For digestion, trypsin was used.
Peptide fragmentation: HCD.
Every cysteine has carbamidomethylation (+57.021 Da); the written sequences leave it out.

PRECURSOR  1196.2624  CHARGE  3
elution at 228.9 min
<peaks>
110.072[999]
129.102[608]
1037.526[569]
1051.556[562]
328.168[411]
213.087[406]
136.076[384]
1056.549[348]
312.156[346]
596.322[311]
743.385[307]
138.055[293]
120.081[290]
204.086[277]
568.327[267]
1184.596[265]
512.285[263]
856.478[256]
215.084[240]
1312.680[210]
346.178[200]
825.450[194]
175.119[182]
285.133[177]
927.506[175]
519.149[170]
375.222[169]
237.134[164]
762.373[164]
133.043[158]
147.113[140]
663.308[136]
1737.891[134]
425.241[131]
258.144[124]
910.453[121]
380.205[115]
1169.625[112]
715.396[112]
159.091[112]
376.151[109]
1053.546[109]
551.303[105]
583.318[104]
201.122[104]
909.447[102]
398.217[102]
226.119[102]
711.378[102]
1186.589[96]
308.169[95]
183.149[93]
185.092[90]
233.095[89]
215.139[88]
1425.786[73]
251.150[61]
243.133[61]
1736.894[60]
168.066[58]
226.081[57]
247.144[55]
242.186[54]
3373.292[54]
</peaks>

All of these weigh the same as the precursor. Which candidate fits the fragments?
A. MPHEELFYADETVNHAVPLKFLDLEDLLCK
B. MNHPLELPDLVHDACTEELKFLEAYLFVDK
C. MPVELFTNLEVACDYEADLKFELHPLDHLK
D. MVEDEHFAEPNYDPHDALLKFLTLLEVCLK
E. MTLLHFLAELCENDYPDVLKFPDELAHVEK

It's E: MTLLHFLAELCENDYPDVLKFPDELAHVEK. In terms of matched b and y ions, the counts are 1 for A, 1 for B, 4 for C, 1 for D and 18 for E.

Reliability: 99%
Matched peaks:
110.072: Imm-H
120.081: Imm-F
129.102: y1-18
133.043: Imm-C(cam)
136.076: Imm-Y
147.113: y1
185.092: internal-PD-28
213.087: internal-PD
215.084: b2-18
215.139: internal-TL
233.095: b2
237.134: internal-HV
242.186: internal-LK
243.133: internal-EL
251.150: internal-LH
258.144: y2-18
285.133: internal-HF
308.169: internal-AHV
312.156: internal-PDV
328.168: b3-18
346.178: b3
375.222: y3
376.151: internal-DYP
398.217: internal-LHF
425.241: internal-PDVL
512.285: y4
519.149: internal-CEND
568.327: a5
583.318: y5
596.322: b5
663.308: internal-PDELAH
715.396: a6
743.385: b6
825.450: y7
856.478: b7
927.506: b8
1037.526: y9
1056.549: b9
1169.625: b10
1184.596: y10
1312.680: y11
1425.786: y12
1736.894: y15